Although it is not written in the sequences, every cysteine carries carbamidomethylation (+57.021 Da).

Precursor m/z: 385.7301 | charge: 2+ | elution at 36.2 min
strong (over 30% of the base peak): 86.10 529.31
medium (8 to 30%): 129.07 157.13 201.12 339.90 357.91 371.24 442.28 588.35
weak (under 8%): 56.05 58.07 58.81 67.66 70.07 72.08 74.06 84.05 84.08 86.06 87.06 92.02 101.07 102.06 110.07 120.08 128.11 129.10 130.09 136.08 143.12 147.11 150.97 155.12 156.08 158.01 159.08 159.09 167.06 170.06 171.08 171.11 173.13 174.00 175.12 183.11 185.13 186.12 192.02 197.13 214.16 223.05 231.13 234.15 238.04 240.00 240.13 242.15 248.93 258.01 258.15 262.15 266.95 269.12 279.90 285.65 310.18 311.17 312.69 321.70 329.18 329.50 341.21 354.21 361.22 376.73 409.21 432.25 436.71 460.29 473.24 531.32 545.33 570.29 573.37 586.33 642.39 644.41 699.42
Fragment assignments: 175.12 = y1; 371.24 = y3; 442.28 = y4; 529.31 = y5; 642.39 = y6; 321.70 = y6++; 699.42 = y7; 129.07 = b2; 242.15 = b3; 329.18 = b4; 354.21 = y3-NH3; 312.69 = y6-H2O++; 341.21 = y7-H2O++; 311.17 = b4-H2O; 101.07 = a2; 214.16 = a3; 376.73 = parent-H2O++; 143.12 = int. GL-CO; 159.08 = int. SA; 171.11 = int. GL; 173.13 = int. LS-CO; 183.11 = int. LS-H2O; 197.13 = int. PV; 201.12 = int. LS; 240.13 = int. GLS-H2O; 258.15 = int. GLS; 70.07 = immonium P; 72.08 = immonium V; 86.10 = immonium L/I
Proposed sequence: AGLSAPVR
Conf.: firm, 99%
PTMs: none
Precursor mass error: +1.3 ppm
Explained intensity: 59%
Bond coverage: 6 of 7
Measured neutral mass: 769.446 Da

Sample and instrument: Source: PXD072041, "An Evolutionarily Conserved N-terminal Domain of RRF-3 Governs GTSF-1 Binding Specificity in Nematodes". The study covers Caenorhabditis briggsae and Pristionchus pacificus. The protease here was trypsin. Instrument: Q Exactive Plus (fragmentation by HCD).